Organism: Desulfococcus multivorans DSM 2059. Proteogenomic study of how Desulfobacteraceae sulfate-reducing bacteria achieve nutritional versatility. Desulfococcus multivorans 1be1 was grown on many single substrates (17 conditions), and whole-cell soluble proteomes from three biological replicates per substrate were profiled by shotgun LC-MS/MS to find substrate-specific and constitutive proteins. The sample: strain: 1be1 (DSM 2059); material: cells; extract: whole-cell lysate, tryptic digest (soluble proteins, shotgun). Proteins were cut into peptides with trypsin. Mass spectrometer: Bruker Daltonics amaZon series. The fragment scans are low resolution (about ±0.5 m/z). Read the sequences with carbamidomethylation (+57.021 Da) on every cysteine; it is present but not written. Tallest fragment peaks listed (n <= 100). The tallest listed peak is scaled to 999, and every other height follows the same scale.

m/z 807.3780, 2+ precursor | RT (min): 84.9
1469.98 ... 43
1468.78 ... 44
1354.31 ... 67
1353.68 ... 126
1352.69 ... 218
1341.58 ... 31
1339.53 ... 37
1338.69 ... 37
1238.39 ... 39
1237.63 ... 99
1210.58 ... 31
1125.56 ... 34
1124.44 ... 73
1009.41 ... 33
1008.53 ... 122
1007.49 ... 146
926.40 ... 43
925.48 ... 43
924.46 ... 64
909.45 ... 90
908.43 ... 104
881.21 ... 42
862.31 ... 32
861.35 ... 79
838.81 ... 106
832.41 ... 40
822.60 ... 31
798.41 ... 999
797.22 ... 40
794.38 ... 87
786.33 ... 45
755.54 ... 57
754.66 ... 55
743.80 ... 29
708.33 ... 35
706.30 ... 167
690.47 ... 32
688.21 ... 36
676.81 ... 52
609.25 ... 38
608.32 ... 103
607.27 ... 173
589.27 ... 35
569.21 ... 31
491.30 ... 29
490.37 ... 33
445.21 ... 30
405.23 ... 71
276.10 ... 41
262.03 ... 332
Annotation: 262.03 is y2, 276.10 is b2, 405.23 is b3, 490.37 is y4, 607.27 is b5, 676.81 is b12 2+, 688.21 is b6-H2O, 690.47 is y6, 706.30 is b6, 798.41 is precursor-H2O 2+, 908.43 is y8, 924.46 is b8, 925.48 is b8 isotope, 1007.49 is y9, 1124.44 is b10, 1125.56 is b10 isotope, 1237.63 is b11, 1338.69 is y12, 1339.53 is y12 isotope, 1352.69 is b12, 1353.68 is b12 isotope
Plausible peptides:
1. FKESDVSMTVLDDK | 0.99
PTMs: none
Molecular formula: C69H112N16O26S
Calculated mass: 1612.7654 Da
Precursor error: -14.9 ppm
Cleavages seen: 8 of 13
Taxon: Desulfococcus multivorans
Stretches of unproven order: F1-K2, S4-D5, S7-M8, T9-V10, D13-K14